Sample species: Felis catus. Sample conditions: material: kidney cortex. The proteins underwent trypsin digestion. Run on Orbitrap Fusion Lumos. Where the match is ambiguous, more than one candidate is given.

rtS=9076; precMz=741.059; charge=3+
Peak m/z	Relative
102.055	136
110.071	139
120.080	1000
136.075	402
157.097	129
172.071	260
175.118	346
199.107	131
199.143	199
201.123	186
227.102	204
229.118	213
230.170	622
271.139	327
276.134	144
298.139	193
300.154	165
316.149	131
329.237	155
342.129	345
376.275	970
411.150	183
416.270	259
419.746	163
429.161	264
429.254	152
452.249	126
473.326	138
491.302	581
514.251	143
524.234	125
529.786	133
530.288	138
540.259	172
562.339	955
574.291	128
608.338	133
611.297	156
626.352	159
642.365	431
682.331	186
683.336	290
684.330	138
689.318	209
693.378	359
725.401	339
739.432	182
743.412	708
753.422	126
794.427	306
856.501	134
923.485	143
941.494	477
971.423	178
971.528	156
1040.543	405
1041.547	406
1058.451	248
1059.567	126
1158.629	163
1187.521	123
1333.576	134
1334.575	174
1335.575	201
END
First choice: EVALGVGIPEDSIFTMADK[TMT6plex]
Conf.: very high
Mods: a TMT 6/10/11-plex tag on K19
Elemental formula: C96[13C]4H162N21[15N]O32S
Calculated mass: 2220.1551 Da
Neutral mass: 2220.155 Da
Order not fixed by the main ion series: E1-V2, L4-G7, P9-I13
Fragment annotation: [(376.275, "y1"), (491.302, "y2"), (562.339, "y3"), (693.378, "y4"), (794.427, "y5"), (941.494, "y6"), (229.118, "b2"), (300.154, "b3"), (626.352, "b7"), (739.432, "b8"), (923.485, "y6-H2O"), (452.249, "b5-H2O"), (608.338, "b7-H2O"), (102.055, "a1"), (201.123, "a2"), (298.139, "int. DSI-H2O"), (316.149, "int. DSI"), (342.129, "int. PED"), (429.161, "int. PEDS"), (120.080, "immonium F"), (230.170, "intact tag")]